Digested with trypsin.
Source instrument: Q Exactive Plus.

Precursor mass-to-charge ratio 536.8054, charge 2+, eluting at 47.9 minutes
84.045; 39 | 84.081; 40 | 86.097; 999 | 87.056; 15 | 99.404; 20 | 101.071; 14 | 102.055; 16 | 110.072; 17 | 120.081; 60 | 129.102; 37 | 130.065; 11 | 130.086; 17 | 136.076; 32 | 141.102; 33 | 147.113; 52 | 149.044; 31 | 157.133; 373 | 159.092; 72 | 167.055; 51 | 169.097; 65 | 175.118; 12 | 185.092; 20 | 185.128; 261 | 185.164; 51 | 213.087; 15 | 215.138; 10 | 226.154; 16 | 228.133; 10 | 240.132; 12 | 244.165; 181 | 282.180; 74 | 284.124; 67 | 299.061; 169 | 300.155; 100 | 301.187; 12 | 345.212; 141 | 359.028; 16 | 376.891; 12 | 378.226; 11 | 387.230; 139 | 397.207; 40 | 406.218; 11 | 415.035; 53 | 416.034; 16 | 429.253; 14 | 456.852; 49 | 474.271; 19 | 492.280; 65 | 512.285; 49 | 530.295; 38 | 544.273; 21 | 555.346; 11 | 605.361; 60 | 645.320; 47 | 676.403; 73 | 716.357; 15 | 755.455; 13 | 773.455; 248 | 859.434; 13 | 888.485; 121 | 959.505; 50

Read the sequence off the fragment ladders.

With a charge of 2+, the precursor at m/z 536.8054 amounts to 1071.596 Da as a neutral molecule.

y fragments, read from the C-terminus, starting with one water and one proton (19.018):
y1 147.113: +128.095 = K
y2 244.165: +97.052 = P
y3 345.212: +101.047 = T
y4 492.280: +147.068 = F
y5 605.361: +113.081 = L/I
y6 676.403: +71.042 = A
y7 773.455: +97.052 = P
y8 888.485: +115.030 = D
MH+ - last y ion: 184.12 = a gap that may be A + L/I (this step gives no order)

b ladder as read from the N-terminus, with a proton (1.007) as the base:
b2 185.128: +184.121 = a gap that may be A + L/I (this step gives no order)
b3 300.155: +115.027 = D
b4 397.207: +97.052 = P

Combined: [184.121 Da]DPALFTPK. These steps give only the mass of each gap. Any L could be I.

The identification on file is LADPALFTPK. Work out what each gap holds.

LA accounts for the 184.121 gap (calc. 184.121).
Total: 1071.596 Da calculated, 1071.596 Da from the precursor.

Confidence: 99%
Explained peaks: {"imm(L/I)": 86.097, "a_2": 157.133, "b_2": 185.128, "y_7": 773.455, "y_2": 244.165, "y_3": 345.212, "y_7(2+)": 387.230, "y_8": 888.485, "b_3": 300.155, "int(PAL)": 282.180, "y_6": 676.403, "int(ADP)": 284.124, "int(PA)": 169.097, "y_4": 492.280, "imm(F)": 120.081, "y_5": 605.361, "y_1": 147.113, "imm(K-17)": 84.081, "b_4": 397.207, "int(PALFT)": 530.295, "y_1-18": 129.102, "int(PA-28)": 141.102, "int(DP-28)": 185.092, "y_4-18": 474.271, "y_1-17": 130.086, "y_2-18": 226.154, "int(DP)": 213.087, "y_7-18(2+)": 378.226}